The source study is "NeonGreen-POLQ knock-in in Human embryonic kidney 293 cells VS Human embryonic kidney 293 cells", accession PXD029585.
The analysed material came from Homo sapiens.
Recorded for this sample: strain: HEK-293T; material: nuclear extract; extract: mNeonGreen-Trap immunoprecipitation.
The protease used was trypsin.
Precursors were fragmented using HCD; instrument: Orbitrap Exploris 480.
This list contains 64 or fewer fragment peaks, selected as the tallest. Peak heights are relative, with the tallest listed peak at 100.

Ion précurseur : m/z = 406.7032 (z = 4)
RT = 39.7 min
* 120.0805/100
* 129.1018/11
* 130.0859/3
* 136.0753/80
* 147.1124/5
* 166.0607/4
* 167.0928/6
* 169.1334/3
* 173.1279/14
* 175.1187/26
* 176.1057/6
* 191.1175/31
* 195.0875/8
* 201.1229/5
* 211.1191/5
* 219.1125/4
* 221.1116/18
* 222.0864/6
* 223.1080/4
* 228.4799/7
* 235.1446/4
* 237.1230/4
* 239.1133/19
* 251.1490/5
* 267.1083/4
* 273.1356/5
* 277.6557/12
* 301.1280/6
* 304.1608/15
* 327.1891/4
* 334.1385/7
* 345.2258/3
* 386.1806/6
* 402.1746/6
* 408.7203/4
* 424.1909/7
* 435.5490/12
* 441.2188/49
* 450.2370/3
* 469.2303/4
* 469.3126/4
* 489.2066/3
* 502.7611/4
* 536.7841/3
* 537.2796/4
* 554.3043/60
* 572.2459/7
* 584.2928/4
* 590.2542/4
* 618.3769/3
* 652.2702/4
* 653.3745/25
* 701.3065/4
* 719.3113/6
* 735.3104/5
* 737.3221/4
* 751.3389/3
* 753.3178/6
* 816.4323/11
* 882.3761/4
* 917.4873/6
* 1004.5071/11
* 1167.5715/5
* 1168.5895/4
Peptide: AFTHYSTYVLHER - very high, 99%
Modifications: none
Chemical formula: C75H106N20O21
Matched intensity: 77%
Cleavages seen: 11 of 12
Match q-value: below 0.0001
Order not fixed by the main ion series: A1-F2
Peak assignments: 120.0805 F immonium, 136.0753 Y immonium, 175.1187 y1, 191.1175 a2, 211.1191 int(TH-CO), 219.1125 b2, 221.1116 y3++, 239.1133 int(TH), 251.1490 int(LH), 267.1083 int(HE), 273.1356 int(HY-CO), 277.6557 y4++, 301.1280 int(HY), 304.1608 y2, 327.1891 y5++, 386.1806 int(FTH), 402.1746 int(THY), 408.7203 y6++, 424.1909 y3-NH3, 435.5490 y10+++, 441.2188 y3, 450.2370 y7-H2O++, 469.2303 y11+++, 489.2066 int(THYS), 502.7611 y8++, 537.2796 y4-NH3, 554.3043 y4, 584.2928 y9++, 653.3745 y5, 816.4323 y6, 917.4873 y7, 1004.5071 y8, 1167.5715 y9